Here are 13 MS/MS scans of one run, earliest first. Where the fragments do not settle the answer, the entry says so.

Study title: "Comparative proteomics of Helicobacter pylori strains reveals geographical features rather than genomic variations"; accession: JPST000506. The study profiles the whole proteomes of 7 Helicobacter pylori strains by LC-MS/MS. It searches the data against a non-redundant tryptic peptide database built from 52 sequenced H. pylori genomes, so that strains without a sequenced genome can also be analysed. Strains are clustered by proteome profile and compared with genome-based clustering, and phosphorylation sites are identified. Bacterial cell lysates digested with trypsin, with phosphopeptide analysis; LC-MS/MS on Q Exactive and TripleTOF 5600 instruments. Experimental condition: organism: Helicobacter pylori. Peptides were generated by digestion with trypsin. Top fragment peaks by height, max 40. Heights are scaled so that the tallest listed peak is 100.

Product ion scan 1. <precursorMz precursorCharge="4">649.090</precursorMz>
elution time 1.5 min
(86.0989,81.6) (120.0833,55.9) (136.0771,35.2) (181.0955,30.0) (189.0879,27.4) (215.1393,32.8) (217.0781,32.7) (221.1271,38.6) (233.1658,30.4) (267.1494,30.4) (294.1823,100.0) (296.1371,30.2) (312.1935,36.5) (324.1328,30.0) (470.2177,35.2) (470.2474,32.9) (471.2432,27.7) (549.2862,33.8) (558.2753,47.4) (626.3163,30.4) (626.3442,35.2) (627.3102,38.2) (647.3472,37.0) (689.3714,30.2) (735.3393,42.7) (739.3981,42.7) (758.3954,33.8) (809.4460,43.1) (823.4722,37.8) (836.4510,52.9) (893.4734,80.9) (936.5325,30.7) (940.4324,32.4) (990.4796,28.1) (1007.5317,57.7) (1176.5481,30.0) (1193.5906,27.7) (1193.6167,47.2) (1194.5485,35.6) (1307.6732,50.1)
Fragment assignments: y5 at 626.3163, y6 at 739.3981, y7 at 836.4510, y8 at 893.4734, y9 at 1007.5317, y10 at 1193.6167, y14++ at 809.4460, b6 at 689.3714, y9-NH3 at 990.4796, y10-NH3 at 1176.5481, b5-H2O at 558.2753, a2 at 233.1658, int EVIE at 471.2432, L/I immonium at 86.0989, F immonium at 120.0833
Proposed peptide: LFSEVIESAPTILWNGPLGVH[Carbamidomethyl]EK
P(correct): 0.25
Competing matches: LFSEVIESAPTILWNGPLGVHE[Carbamidomethyl]K (0.05); LFSEVIESAPTIIWNGPLGVHE[Carbamidomethyl]K (0.05)
Observed mass: 2592.331 Da

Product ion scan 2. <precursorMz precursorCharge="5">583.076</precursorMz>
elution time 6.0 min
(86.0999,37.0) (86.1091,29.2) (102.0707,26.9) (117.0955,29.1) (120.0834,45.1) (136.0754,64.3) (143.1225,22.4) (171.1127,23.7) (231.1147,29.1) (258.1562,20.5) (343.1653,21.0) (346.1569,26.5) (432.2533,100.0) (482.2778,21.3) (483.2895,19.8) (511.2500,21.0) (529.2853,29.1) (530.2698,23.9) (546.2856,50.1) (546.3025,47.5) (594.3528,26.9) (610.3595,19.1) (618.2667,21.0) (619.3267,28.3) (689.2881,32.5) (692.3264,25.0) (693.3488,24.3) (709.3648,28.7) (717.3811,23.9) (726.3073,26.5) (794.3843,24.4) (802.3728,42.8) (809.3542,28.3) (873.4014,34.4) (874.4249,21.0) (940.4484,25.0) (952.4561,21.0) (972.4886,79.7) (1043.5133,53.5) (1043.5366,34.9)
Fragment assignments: y4 at 432.2533, y5 at 546.3025, y6 at 709.3648, b2 at 171.1127, b9 at 972.4886, b10 at 1043.5366, y6-NH3 at 692.3264, y8-NH3 at 940.4484, F immonium at 120.0834, Y immonium at 136.0754
Proposed peptide: VAIAHHLDDAVE[Carbamidomethyl]SFFMNFTYNGSLR
P(correct): 0.15
Competing matches: VAIAHHLDDAVESFFM[Carbamidomethyl]NFTYNGSLR (0.10)
Localization is not certain.
Observed mass: 2910.344 Da

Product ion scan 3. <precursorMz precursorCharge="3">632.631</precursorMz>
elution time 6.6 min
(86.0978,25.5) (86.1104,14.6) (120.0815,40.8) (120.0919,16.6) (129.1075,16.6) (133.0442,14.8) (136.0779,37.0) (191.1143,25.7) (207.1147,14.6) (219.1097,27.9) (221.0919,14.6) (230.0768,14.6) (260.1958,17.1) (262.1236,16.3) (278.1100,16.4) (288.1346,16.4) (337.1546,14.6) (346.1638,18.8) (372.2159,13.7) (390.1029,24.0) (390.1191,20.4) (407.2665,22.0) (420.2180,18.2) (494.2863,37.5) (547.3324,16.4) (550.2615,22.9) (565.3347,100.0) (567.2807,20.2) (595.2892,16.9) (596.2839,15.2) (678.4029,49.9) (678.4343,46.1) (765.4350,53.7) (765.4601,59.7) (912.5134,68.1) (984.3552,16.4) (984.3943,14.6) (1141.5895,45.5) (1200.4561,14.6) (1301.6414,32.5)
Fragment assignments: y2 at 260.1958, y3 at 407.2665, y5 at 565.3347, y7 at 765.4601, y8 at 912.5134, y10 at 1141.5895, y11 at 1301.6414, b2 at 219.1097, b6 at 595.2892, b9 at 984.3943, y5-H2O at 547.3324, b11-H2O at 1200.4561, a2 at 191.1143, int YG at 221.0919, int NN[Deamidated] at 230.0768, L/I immonium at 86.0978, F immonium at 120.0815, C(cam) immonium at 133.0442, Y immonium at 136.0779
Proposed peptide: FAYGGVC[Carbamidomethyl]NN[Deamidated]FSIASFLK
P(correct): 0.55
Competing matches: FAYGGVC[Carbamidomethyl]N[Deamidated]NFSIASFLK (0.40)
Localization is not certain.
Observed mass: 1894.871 Da

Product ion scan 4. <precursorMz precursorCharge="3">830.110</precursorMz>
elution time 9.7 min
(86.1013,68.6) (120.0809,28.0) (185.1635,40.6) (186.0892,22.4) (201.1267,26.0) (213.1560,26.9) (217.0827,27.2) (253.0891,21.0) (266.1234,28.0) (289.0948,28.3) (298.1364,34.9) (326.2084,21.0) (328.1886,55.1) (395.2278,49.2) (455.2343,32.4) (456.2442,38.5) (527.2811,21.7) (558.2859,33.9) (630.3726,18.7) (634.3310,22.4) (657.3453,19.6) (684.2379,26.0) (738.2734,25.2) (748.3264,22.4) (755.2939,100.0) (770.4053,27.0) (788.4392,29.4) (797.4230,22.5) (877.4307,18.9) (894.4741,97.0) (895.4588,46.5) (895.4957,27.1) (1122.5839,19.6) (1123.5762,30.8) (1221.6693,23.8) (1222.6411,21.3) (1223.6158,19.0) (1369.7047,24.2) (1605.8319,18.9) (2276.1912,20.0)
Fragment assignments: y3 at 455.2343, y7 at 797.4230, y8 at 894.4741, y10 at 1122.5839, y11 at 1221.6693, y15 at 1605.8319, y21 at 2276.1912, b2 at 213.1560, b3 at 328.1886, b6 at 657.3453, a2 at 185.1635, int QVID at 456.2442, int PSALAH[Carbamidomethyl] at 634.3310
Proposed peptide: IVDLSEIIANAQVIDPSALAH[Carbamidomethyl]NK
P(correct): 0.35
Observed mass: 2487.308 Da

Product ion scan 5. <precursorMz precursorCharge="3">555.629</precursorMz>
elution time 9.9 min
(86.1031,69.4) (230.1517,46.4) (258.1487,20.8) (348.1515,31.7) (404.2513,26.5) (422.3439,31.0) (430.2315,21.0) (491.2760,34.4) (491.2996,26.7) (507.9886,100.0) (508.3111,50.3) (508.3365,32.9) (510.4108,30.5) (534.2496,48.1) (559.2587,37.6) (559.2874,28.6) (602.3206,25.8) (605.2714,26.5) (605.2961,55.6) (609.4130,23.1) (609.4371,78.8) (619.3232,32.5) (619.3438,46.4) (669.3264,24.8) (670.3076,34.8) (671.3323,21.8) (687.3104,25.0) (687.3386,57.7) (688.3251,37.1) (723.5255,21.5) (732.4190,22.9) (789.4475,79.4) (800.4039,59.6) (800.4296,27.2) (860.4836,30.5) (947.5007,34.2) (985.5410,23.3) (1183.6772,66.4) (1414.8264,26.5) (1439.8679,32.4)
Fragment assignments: y4 at 404.2513, y5 at 491.2760, y6 at 619.3438, y7 at 732.4190, y8 at 789.4475, y9 at 860.4836, y10 at 947.5007, b2 at 258.1487, b4 at 534.2496, b5 at 605.2961, y6-NH3 at 602.3206, a2 at 230.1517
Proposed peptide: [Carbamidomethyl]-SLFEALSAGLQSSGLK
P(correct): 0.70
Observed mass: 1663.865 Da

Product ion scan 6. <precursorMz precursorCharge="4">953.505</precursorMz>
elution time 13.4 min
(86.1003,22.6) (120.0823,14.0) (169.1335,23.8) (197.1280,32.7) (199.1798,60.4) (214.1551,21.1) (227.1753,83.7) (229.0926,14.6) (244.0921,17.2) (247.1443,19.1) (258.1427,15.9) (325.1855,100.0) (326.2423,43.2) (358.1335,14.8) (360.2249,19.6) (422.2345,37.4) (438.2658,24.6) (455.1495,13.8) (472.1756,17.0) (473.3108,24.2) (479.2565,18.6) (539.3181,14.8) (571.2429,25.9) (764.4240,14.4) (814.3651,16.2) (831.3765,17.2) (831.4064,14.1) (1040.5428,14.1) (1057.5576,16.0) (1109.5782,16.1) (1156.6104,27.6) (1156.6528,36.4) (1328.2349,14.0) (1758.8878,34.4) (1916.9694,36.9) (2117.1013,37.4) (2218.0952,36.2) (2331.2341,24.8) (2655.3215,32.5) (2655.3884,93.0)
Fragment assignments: y3 at 422.2345, y6 at 764.4240, y14 at 1758.8878, y16 at 1916.9694, y18 at 2117.1013, y19++ at 1109.5782, y20 at 2331.2341, y23 at 2655.3884, y23++ at 1328.2349, b2 at 227.1753, b3 at 326.2423, b4 at 473.3108, b9 at 1057.5576, b10 at 1156.6528, y2-NH3 at 258.1427, b9-NH3 at 1040.5428, a2 at 199.1798, int VP-CO at 169.1335, int VP at 197.1280, int NN at 229.0926, int NE at 244.0921, int VF at 247.1443, int PVQ at 325.1855, int NEN at 358.1335, int IVF at 360.2249, int PVQL at 438.2658, int NENN at 472.1756, int PVQLT at 539.3181, F immonium at 120.0823
Proposed peptide: LIVFLNENNVPVQLTSISAPEH[Carbamidomethyl]KFEGLTQIFQK
P(correct): 0.20
Competing matches: LIVFLNENNVPVQLTSISAPEHK[Carbamidomethyl]FEGLTQIFQK (0.05); LIVFLNENNVPVQLTSISAPEHKFE[Carbamidomethyl]GLTQIFQK (0.05)
Localization is not certain.
Observed mass: 3809.991 Da

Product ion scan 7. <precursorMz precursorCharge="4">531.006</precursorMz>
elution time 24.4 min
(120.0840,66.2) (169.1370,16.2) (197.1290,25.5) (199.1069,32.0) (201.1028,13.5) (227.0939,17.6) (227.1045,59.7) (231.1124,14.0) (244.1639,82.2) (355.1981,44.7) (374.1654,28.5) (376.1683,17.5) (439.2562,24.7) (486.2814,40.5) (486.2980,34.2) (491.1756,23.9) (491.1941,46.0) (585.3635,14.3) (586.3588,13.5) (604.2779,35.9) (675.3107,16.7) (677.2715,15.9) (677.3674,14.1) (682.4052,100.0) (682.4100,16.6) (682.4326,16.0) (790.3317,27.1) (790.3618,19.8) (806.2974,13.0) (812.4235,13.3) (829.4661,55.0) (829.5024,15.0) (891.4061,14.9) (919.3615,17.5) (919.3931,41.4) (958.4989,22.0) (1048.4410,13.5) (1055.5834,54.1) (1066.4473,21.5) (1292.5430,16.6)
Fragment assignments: -
Proposed peptide: none found
Observed mass: 2119.995 Da

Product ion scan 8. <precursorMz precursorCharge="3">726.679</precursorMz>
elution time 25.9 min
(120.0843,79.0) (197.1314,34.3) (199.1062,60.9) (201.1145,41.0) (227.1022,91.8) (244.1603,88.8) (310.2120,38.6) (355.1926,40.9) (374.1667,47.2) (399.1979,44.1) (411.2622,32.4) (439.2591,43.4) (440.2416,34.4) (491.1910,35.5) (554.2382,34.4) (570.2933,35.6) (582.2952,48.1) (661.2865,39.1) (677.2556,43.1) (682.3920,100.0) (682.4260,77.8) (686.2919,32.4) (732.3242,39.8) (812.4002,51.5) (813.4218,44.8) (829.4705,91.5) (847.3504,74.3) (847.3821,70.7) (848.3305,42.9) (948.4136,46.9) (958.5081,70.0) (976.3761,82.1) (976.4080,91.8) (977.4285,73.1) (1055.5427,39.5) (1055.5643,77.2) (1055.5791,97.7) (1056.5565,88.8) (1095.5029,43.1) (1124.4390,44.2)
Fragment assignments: y2 at 244.1603, y6 at 682.4260, y7 at 829.4705, y8 at 958.5081, y9 at 1055.5791, b3 at 399.1979, b5 at 661.2865, b6 at 732.3242, b7 at 847.3504, b8 at 976.4080, y3-H2O at 355.1926, int EFP at 374.1667, int PMFD at 491.1910, int PMFDAD at 677.2556
Proposed peptide: [Carbamidomethyl]-LPMFDADEFPEFPVIEPK
P(correct): 0.40
Observed mass: 2177.015 Da

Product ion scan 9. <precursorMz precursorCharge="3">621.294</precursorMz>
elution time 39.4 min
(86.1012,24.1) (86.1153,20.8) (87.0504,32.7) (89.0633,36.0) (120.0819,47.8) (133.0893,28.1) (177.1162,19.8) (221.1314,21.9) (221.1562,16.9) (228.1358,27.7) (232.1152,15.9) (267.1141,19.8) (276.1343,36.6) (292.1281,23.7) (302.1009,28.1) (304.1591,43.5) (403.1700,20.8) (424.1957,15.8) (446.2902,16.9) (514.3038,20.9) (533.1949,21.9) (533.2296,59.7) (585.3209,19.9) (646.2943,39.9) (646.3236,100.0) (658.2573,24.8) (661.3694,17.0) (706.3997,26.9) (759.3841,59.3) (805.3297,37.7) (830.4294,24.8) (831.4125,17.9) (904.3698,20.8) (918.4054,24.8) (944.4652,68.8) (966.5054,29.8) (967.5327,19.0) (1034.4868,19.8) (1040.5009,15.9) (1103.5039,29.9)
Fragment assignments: y2 at 304.1591, y4 at 533.2296, y4++ at 267.1141, y5 at 646.3236, y6 at 759.3841, y7 at 830.4294, y8 at 944.4652, b3 at 302.1009, b6 at 658.2573, b7 at 805.3297, b8 at 918.4054, b10 at 1103.5039, F immonium at 120.0819
Proposed peptide: N[Deamidated]ADENLFLNALLNDER
P(correct): 0.80
Competing matches: NADEN[Deamidated]LFLNALLNDER (0.15)
Localization is not certain.
Observed mass: 1860.860 Da

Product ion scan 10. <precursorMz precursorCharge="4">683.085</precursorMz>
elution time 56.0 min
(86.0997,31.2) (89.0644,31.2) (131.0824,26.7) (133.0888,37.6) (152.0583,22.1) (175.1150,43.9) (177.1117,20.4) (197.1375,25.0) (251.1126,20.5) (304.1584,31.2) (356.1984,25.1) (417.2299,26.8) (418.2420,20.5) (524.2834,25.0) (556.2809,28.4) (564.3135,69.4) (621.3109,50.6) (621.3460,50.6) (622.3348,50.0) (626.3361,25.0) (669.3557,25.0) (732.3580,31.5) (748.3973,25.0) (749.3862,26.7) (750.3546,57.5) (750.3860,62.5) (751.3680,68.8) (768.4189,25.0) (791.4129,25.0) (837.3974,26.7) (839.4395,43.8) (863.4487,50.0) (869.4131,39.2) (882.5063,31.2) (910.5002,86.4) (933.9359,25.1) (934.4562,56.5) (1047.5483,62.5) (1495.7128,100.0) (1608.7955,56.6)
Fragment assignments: y1 at 175.1150, y2 at 304.1584, y4 at 564.3135, y5 at 621.3460, y6 at 750.3860, y7 at 863.4487, b4 at 556.2809, b5 at 669.3557, b6 at 768.4189, b8 at 910.5002, b9 at 1047.5483, b9++ at 524.2834, b11++ at 626.3361, b13 at 1495.7128, b14 at 1608.7955, b15++ at 869.4131, b16++ at 933.9359, y6-H2O at 732.3580, a8 at 882.5063
Proposed peptide: [Carbamidomethyl]-IRDNIVAAHFGEDLEEIEGFLER
P(correct): 0.65
Observed mass: 2728.311 Da

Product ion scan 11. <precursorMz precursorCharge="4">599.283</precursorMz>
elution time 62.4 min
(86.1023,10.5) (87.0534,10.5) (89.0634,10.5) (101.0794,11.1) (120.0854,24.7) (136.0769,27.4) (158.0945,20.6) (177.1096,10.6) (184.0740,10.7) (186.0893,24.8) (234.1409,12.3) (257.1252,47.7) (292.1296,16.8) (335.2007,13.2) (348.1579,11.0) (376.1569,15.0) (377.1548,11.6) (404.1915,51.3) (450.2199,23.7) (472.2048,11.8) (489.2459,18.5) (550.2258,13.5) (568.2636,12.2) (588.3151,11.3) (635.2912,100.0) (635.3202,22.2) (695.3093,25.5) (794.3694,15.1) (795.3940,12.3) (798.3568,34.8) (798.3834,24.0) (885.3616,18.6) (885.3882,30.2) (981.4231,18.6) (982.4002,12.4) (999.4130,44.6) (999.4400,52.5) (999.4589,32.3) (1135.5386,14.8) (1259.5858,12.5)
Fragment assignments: y2 at 234.1409, y4 at 450.2199, y6 at 635.2912, y7 at 798.3568, y8 at 885.3882, y9 at 999.4400, y11 at 1259.5858, b2 at 186.0893, b3 at 257.1252, b4 at 404.1915, b6 at 695.3093, b7 at 794.3694, b10 at 1135.5386, y9-H2O at 981.4231, y9-NH3 at 982.4002, a1 at 87.0534, a2 at 158.0945, int YQ at 292.1296, int NNF at 376.1569, Y immonium at 136.0769
Proposed peptide: [Carbamidomethyl]-GAAFYQVINNFINSYGQDTSK
P(correct): 0.75
Observed mass: 2393.103 Da

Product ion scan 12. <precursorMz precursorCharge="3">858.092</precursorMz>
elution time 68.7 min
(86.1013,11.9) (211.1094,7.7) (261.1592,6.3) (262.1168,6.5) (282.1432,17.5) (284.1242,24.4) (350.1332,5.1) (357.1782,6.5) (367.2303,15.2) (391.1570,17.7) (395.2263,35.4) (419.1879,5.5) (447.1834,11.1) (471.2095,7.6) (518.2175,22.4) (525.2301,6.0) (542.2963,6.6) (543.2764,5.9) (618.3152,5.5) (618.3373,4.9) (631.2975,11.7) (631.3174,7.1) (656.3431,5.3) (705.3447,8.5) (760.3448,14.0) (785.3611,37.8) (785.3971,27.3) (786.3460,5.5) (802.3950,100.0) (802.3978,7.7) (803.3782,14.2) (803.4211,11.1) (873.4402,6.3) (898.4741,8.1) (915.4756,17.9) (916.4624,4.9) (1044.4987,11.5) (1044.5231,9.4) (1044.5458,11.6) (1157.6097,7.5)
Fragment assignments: y2 at 261.1592, y6 at 618.3152, y7 at 705.3447, y8 at 802.3978, y9 at 915.4756, y10 at 1044.5231, y11 at 1157.6097, b2 at 211.1094, b3 at 282.1432, b4 at 395.2263, b5 at 542.2963, b6 at 656.3431, b7 at 785.3971, b8 at 898.4741, y8-NH3 at 785.3611, a4 at 367.2303, int PAD at 284.1242, int ADY at 350.1332, int FNE at 391.1570, int PADY at 447.1834, int PADYA at 518.2175
Proposed peptide: LN[Ammonia-loss]AIFNEIPADYAIELPSTNAANK
P(correct): 0.70
Observed mass: 2571.254 Da

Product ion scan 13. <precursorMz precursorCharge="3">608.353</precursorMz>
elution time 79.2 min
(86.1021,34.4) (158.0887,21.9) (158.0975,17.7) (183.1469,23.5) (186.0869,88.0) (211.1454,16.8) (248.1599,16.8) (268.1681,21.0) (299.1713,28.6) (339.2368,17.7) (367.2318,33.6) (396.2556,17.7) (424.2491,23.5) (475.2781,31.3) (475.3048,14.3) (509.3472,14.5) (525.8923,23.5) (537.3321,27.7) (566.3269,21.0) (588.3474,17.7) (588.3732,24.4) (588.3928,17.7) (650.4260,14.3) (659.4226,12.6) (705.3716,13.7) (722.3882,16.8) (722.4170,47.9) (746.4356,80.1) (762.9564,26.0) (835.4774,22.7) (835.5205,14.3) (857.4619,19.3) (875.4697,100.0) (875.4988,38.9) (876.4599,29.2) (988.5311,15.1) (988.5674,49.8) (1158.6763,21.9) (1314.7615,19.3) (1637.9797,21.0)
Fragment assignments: y2 at 248.1599, y4 at 475.2781, y5 at 588.3732, y7 at 746.4356, y8 at 875.4697, y9 at 988.5674, y11 at 1158.6763, y13 at 1314.7615, y15++ at 762.9564, y16 at 1637.9797, b2 at 186.0869, b3 at 299.1713, b6 at 566.3269, b8 at 722.4170, y8-H2O at 857.4619, int IP-CO at 183.1469, int IP at 211.1454, int PIGV at 367.2318
Proposed peptide: [Carbamidomethyl]-GAIPIGVGLIESAINLTK
P(correct): 0.75
Observed mass: 1822.037 Da